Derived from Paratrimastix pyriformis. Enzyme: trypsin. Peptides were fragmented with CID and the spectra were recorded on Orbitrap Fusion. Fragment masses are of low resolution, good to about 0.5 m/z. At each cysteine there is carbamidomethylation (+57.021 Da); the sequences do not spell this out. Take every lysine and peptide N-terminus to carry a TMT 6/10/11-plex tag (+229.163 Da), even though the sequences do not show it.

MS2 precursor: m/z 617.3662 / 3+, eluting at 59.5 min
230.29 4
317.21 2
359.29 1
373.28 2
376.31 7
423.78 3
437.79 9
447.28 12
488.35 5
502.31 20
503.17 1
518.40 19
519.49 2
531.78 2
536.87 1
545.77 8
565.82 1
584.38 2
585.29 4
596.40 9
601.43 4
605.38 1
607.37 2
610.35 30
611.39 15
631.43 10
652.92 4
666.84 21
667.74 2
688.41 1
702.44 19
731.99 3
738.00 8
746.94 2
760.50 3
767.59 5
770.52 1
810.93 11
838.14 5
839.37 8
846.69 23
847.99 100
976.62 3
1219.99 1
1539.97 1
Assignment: SAKEESEIAAK, secure
Modified residues: only the fixed ones; Elemental formula: C72[13C]12H143N16[15N]3O26; Monoisotopic mass: 1849.0765 Da; From protein: Alpha-actinin A (PAPYR_10900, A0ABQ8U4V7); Position in protein: 1178-1188; Residues the ladder does not order: K3-E4
Peaks accounted for:
376.31  y1
447.28  y2
518.40  y3
631.43  y4
760.50  y5
976.62  y7
731.99  y9^2
767.59  y10^2
317.21  b1
437.79  b4^2
502.31  b5^2
545.77  b6^2
610.35  b7^2
666.84  b8^2
702.44  b9^2
738.00  b10^2
601.43  b7-H2O^2
519.49  y3 isotope